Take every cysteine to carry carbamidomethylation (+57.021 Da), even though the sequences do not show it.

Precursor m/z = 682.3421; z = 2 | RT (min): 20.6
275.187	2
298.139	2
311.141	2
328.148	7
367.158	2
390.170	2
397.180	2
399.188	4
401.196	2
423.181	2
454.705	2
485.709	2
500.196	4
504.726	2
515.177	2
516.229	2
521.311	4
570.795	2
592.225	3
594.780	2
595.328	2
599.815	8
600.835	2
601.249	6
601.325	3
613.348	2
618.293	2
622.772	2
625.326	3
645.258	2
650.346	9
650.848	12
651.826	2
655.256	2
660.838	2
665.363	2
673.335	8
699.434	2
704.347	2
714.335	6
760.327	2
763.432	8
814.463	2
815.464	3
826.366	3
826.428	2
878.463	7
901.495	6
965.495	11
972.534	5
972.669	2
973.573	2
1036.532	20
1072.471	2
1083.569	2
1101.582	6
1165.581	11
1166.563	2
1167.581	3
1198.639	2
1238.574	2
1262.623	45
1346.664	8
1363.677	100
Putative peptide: TPEASDLEM[+15.9949]VKK, 99%
Modifications: oxidation on M9
Error: -0.3 ppm
Bonds covered: 8 of 11
Measured neutral mass: 1362.670 Da
Residues the ladder does not order: M9-K12
Fragment assignments: 298.139 is int PEA; 328.148 is b_3+; 390.170 is int LEM[+15.9949]; 399.188 is b_4+; 500.196 is int PEASD; 521.311 is y_4+; 601.249 is b_6+; 650.346 is y_5+; 673.335 is p-H2O++; 699.434 is y_6-CH4SO+; 714.335 is b_7+; 763.432 is y_6+; 814.463 is y_7-CH4SO+; 878.463 is y_7+; 901.495 is y_8-CH4SO+; 965.495 is y_8+; 972.534 is y_9-CH4SO+; 1036.532 is y_9+; 1101.582 is y_10-CH4SO+; 1165.581 is y_10+; 1262.623 is y_11+; 1363.677 is p+

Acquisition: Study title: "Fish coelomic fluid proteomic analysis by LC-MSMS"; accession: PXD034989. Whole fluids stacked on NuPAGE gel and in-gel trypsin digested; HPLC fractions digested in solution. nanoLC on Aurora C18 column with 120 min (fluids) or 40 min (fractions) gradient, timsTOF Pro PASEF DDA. The protease here was trypsin. Which instrument? timsTOF Pro.